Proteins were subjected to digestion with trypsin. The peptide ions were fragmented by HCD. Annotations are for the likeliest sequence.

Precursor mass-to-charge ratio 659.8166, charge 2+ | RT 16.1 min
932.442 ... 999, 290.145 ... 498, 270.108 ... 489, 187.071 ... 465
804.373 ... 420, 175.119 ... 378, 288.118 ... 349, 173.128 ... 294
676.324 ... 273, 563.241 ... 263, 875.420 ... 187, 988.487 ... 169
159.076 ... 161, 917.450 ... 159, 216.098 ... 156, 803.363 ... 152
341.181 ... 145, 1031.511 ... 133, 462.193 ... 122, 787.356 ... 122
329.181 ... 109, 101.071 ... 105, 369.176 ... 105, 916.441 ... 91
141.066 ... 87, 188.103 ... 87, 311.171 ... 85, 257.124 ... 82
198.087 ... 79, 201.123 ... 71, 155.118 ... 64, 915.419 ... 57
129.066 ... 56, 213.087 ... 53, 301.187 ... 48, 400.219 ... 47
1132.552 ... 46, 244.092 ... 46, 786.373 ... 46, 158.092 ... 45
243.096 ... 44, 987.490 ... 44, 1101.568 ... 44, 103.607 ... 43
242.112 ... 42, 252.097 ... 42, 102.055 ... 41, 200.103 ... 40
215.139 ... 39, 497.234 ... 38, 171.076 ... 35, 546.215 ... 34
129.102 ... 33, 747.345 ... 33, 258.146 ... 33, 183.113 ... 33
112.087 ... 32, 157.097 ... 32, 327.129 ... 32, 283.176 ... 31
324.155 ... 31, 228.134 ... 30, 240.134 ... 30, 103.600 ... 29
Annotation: 175.119 (y1 +R), 290.145 (y2 +D), 462.193 (y4 +GD), 563.241 (y5 +T), 676.324 (y6 +L), 875.420 (y8 +AQ), 932.442 (y9 +G), 1031.511 (y10 +V), 1132.552 (y11 +T), 187.071 (b2 +GE), 288.118 (b3 +T), 158.092 (y1-NH3), 546.215 (y5-NH3), 786.373 (y7-H2O), 787.356 (y7-NH3), 915.419 (y9-NH3), 270.108 (b3-H2O), 369.176 (b4-H2O), 497.234 (b6-H2O), 159.076 (a2), 129.066 (internal-GA), 129.102 (internal-VG-CO), 157.097 (internal-VG), 173.128 (internal-TV-CO), 183.113 (internal-TV-H2O), 200.103 (internal-AQ), 201.123 (internal-TV), 215.139 (internal-LT), 228.134 (internal-VGA), 240.134 (internal-TVG-H2O), 257.124 (internal-GAQ), 258.146 (internal-TVG), 329.181 (internal-TVGA), 400.219 (internal-QLTG), 101.071 (Imm-Q), 102.055 (Imm-E), 112.087 (Imm-R-NH3)
Peptide call: GETVGAQLTGDDR
Confidence: 99%
Close rivals: none found
Modifications: none | Molecular formula: C52H87N17O23 | Calculated mass: 1317.6161 Da | Error: +2.0 ppm | Share of listed intensity explained: 72% | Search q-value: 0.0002